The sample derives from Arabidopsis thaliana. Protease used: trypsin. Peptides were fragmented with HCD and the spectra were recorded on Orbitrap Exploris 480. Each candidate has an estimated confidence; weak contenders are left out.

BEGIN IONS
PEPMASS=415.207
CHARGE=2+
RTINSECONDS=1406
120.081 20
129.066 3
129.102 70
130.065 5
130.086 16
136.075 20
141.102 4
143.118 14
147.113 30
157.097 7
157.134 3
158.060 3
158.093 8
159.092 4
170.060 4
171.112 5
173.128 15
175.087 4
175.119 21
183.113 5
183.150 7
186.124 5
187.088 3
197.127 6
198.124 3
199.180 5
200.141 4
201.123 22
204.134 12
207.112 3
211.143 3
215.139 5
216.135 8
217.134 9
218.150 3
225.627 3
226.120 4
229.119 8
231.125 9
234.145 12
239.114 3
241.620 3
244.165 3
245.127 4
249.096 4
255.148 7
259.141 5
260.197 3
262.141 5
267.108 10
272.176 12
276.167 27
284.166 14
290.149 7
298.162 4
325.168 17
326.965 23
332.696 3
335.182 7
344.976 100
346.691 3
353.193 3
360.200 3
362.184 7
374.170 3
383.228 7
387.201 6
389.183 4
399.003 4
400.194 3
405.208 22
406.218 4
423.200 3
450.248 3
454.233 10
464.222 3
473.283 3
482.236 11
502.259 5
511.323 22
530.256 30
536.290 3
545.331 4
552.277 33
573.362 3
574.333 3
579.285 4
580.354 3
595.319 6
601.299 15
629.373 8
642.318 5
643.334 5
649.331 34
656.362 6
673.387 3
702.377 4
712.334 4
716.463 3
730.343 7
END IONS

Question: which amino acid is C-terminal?
Residue: lysine (K).

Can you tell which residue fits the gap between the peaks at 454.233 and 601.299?
The interval measures 147.066 and matches phenylalanine (F), residue mass 147.068.

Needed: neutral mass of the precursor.
828.399 Da = 2 × (m/z − 1.00728).

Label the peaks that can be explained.
F immonium = 120.081 | y1-H2O = 129.102 | y1-NH3 = 130.086 | Y immonium = 136.075 | y1 = 147.113 | a2 = 201.123 | y2-H2O = 216.135 | b2 = 229.119 | y2 = 234.145 | y4 = 454.233 | y5 = 601.299 | y6-H2O = 712.334 | y6 = 730.343

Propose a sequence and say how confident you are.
{"VEFGYSK": "near certain, 99%"}

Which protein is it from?
Cystine lyase CORI3 (CORI3, Q9SUR6), residues 316 to 322 (other genes whose proteins hold it: 1).